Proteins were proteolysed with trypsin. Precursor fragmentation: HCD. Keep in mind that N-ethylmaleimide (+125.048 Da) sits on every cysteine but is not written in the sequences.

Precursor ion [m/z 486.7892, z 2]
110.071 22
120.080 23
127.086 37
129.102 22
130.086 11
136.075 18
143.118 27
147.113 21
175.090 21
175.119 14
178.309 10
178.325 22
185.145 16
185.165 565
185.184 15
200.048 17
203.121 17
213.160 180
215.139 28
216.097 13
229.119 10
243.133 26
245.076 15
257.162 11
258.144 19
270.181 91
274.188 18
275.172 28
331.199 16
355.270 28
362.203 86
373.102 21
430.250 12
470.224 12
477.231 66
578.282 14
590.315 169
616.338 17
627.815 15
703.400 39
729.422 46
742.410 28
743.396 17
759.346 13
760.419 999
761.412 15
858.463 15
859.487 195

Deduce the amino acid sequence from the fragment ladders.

Precursor: m/z 486.7892; charge: 2+; neutral mass: 971.564 Da.

y fragments, read from the C-terminus, starting with one water and one proton (19.018):
y1 147.113: +128.095 = K
y2 275.172: +128.059 = Q
y3 362.203: +87.031 = S
y4 477.231: +115.028 = D
y5 590.315: +113.084 = L/I
y6 703.400: +113.085 = L/I
y7 760.419: +57.019 = G
y8 859.487: +99.068 = V
MH+ - last y ion: 113.08 = L/I

Take a proton (1.007) as the start and read the b series from the N-terminus:
b2 213.160: +212.153 = possibly L/I + V (order not shown)
b3 270.181: +57.021 = G

Match = IVGILDSQK, mass (calc.) = 971.565 Da. The ladders do not distinguish L from I.

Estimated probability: 0.99
Fragment ions: y1-H2O at 129.102, y1-NH3 at 130.086, y1 at 147.113, a2 at 185.165, b2 at 213.160, int(SQ) at 216.097, int(LD) at 229.119, y2-H2O at 257.162, y2-NH3 at 258.144, b3 at 270.181, y2 at 275.172, y3 at 362.203, y8²⁺ at 430.250, y4 at 477.231, y5 at 590.315, y6 at 703.400, y7-H2O at 742.410, y7-NH3 at 743.396, y7 at 760.419, y8 at 859.487